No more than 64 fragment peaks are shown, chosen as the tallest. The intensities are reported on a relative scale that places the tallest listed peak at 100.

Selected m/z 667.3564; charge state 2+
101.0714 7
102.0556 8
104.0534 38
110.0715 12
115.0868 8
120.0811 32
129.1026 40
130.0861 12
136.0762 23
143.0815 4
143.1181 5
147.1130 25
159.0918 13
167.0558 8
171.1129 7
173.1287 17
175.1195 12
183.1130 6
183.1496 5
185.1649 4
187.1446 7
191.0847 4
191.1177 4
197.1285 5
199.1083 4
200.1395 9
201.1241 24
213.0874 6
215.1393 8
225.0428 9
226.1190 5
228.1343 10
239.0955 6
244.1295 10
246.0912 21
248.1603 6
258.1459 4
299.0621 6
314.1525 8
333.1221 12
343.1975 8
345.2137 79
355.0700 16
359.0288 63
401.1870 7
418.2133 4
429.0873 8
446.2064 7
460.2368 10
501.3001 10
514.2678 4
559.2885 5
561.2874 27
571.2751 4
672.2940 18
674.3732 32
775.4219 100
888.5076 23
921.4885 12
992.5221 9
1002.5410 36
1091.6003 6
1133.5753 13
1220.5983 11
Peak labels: 147.1130 (y1), 248.1603 (y2), 345.2137 (y3), 460.2368 (y4), 561.2874 (y5), 674.3732 (y6), 775.4219 (y7), 888.5076 (y8), 1002.5410 (y9), 1133.5753 (y10), 1220.5983 (y11), 201.1241 (b2), 446.2064 (b4), 559.2885 (b5), 129.1026 (y1-H2O), 130.0861 (y1-NH3), 183.1130 (b2-H2O), 314.1525 (b3-H2O), 173.1287 (a2), 418.2133 (a4), 171.1129 (internal PT-CO), 187.1446 (internal IT-CO), 197.1285 (internal IT-H2O), 199.1083 (internal PT), 200.1395 (internal NI-CO), 213.0874 (internal DP), 215.1393 (internal IT), 228.1343 (internal NI), 246.0912 (internal MN), 333.1221 (internal SMN), 104.0534 (immonium M)
Candidate: LSMNITITDPTK
Confidence: 99%
Formula: C57H100N14O20S
Monoisotopic mass: 1332.6959 Da
Error: +1.8 ppm
Explained intensity: 63%
Cleavages seen: 11 of 11
Taxon: Trypanosoma brucei
Measured neutral mass: 1332.698 Da
Residues whose order the peaks leave open: none

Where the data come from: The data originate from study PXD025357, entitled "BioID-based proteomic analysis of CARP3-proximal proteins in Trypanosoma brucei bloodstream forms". Organism: Trypanosoma brucei. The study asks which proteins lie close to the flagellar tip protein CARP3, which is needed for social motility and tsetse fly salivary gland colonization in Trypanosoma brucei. Experimental condition: material: cells; time: bloodstream form. enzyme=trypsin. The peptides were measured on Q Exactive. Note that fragments of known charge are reported as if singly charged.